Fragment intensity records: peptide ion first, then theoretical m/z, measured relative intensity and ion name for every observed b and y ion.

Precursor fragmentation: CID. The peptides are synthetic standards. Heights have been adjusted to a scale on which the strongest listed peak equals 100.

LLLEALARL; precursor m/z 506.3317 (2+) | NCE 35
227.175 , 24 <b2>
236.666 , 1 <y4++>
272.184 , 1 <y5++>
288.203 , 7 <y2>
340.259 , 8 <b3>
359.240 , 16 <y3>
393.248 , 17 <y7++>
440.784 , 100 <b8++>
449.790 , 3 <y8++>
469.302 , 11 <b4>
472.324 , 14 <y4>
540.339 , 8 <b5>
543.361 , 22 <y5>
653.423 , 9 <b6>
672.404 , 24 <y6>
724.460 , 4 <b7>
785.488 , 50 <y7>
880.561 , 10 <b8>
898.572 , 1 <y8>

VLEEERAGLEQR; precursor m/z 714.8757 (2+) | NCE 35
213.160 , 2 <b2>
303.178 , 78 <y2>
337.185 , 1 <y6++>
342.202 , 6 <b3>
414.217 , 3 <b7++>
415.236 , 37 <y7++>
432.220 , 6 <y3>
471.245 , 6 <b4>
479.757 , 48 <y8++>
499.269 , 2 <b9++>
544.278 , 31 <y9++>
545.304 , 3 <y4>
563.791 , 2 <b10++>
600.288 , 6 <b5>
602.326 , 20 <y5>
608.799 , 8 <y10++>
627.820 , 4 <b11++>
665.341 , 2 <y11++>
673.363 , 33 <y6>
756.389 , 19 <b6>
827.426 , 5 <b7>
829.464 , 3 <y7>
884.447 , 4 <b8>
958.506 , 1 <y8>
997.531 , 13 <b9>
1087.549 , 1 <y9>
1126.574 , 100 <b10>
1216.592 , 1 <y10>
1254.632 , 13 <b11>

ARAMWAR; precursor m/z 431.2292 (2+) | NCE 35
175.119 , 46 <y1>
228.146 , 19 <b2>
246.156 , 9 <y2>
282.142 , 11 <y4++>
299.183 , 6 <b3>
308.655 , 3 <b5++>
317.660 , 1 <y5++>
344.173 , 7 <b6++>
395.711 , 12 <y6++>
563.276 , 28 <y4>
616.302 , 31 <b5>
634.313 , 100 <y5>
687.340 , 77 <b6>

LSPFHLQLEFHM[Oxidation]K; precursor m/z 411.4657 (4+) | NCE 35
144.407 , 1 <y3+++>
147.113 , 1 <y1>
201.123 , 100 <b2>
216.107 , 1 <y3++>
236.444 , 1 <y5+++>
274.139 , 1 <y6+++>
289.641 , 25 <y4++>
291.655 , 2 <b5++>
294.148 , 4 <y2>
298.176 , 3 <b3>
354.163 , 15 <y5++>
354.520 , 15 <y8+++>
400.206 , 5 <y9+++>
412.227 , 1 <b7++>
431.207 , 4 <y3>
445.245 , 1 <b4>
449.229 , 15 <y10+++>
468.769 , 2 <b8++>
474.734 , 3 <y7++>
481.580 , 16 <y11+++>
531.276 , 12 <y8++>
533.290 , 8 <b9++>
578.276 , 8 <y4>
582.303 , 1 <b5>
599.805 , 24 <y9++>
606.824 , 1 <b10++>
673.340 , 9 <y10++>
675.354 , 1 <b11++>
695.388 , 1 <b6>
707.318 , 4 <y5>
820.402 , 2 <y6>
823.446 , 1 <b7>
936.530 , 1 <b8>
948.461 , 1 <y7>
1061.545 , 1 <y8>

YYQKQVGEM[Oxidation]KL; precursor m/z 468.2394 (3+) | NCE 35
132.102 , 1 <y1>
260.197 , 1 <y2>
268.641 , 1 <y4++>
292.147 , 1 <b4++>
327.134 , 16 <b2>
356.177 , 4 <b5++>
405.711 , 9 <b6++>
407.232 , 6 <y3>
410.715 , 1 <y7++>
434.222 , 2 <b7++>
455.193 , 3 <b3>
474.763 , 13 <y8++>
498.743 , 3 <b8++>
536.275 , 5 <y4>
538.792 , 100 <y9++>
572.261 , 1 <b9++>
583.287 , 3 <b4>
593.296 , 34 <y5>
620.324 , 44 <y10++>
636.308 , 5 <b10++>
692.365 , 5 <y6>
711.346 , 7 <b5>
810.414 , 2 <b6>
820.423 , 1 <y7>
867.436 , 1 <b7>
948.518 , 1 <y8>
996.479 , 1 <b8>
1143.514 , 1 <b9>

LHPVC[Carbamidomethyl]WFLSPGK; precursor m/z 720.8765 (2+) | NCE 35
251.150 , 20 <b2>
301.187 , 3 <y3>
348.203 , 1 <b3>
388.219 , 2 <y4>
397.194 , 1 <b6++>
417.729 , 1 <y7++>
447.271 , 1 <b4>
497.744 , 1 <y8++>
501.303 , 1 <y5>
527.271 , 1 <b8++>
547.279 , 1 <y9++>
570.787 , 1 <b9++>
595.805 , 14 <y10++>
607.302 , 2 <b5>
648.372 , 1 <y6>
664.334 , 4 <y11++>
793.381 , 1 <b6>
834.451 , 2 <y7>
940.450 , 1 <b7>
994.482 , 4 <y8>
1053.534 , 4 <b8>
1093.550 , 1 <y9>
1140.566 , 5 <b9>
1190.603 , 100 <y10>
1237.619 , 1 <b10>
1294.640 , 1 <b11>

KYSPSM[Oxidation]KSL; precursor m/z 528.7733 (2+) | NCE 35
219.134 , 31 <y2>
282.145 , 1 <b5++>
291.152 , 1 <y5++>
292.166 , 43 <b2>
339.678 , 4 <y6++>
347.229 , 12 <y3>
355.663 , 1 <b6++>
379.198 , 44 <b3>
383.194 , 2 <y7++>
419.710 , 9 <b7++>
463.226 , 88 <b8++>
464.726 , 9 <y8++>
476.250 , 6 <b4>
494.264 , 6 <y4>
563.282 , 7 <b5>
581.296 , 8 <y5>
678.349 , 83 <y6>
710.318 , 35 <b6>
765.381 , 100 <y7>
838.413 , 81 <b7>
925.445 , 1 <b8>
928.444 , 88 <y8>

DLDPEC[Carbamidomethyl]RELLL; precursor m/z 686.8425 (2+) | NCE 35
229.118 , 2 <b2>
245.186 , 4 <y2>
322.211 , 1 <y5++>
344.145 , 3 <b3>
358.270 , 1 <y3>
402.226 , 1 <y6++>
441.198 , 1 <b4>
466.747 , 1 <y7++>
487.313 , 1 <y4>
508.211 , 2 <b8++>
515.273 , 16 <y8++>
564.753 , 20 <b9++>
570.241 , 1 <b5>
572.787 , 12 <y9++>
621.295 , 100 <b10++>
629.329 , 2 <y10++>
643.414 , 2 <y5>
730.271 , 1 <b6>
803.444 , 1 <y6>
886.372 , 1 <b7>
932.487 , 1 <y7>
1015.415 , 3 <b8>
1029.540 , 9 <y8>
1128.499 , 16 <b9>
1144.567 , 3 <y9>
1241.583 , 1 <b10>
1257.651 , 1 <y10>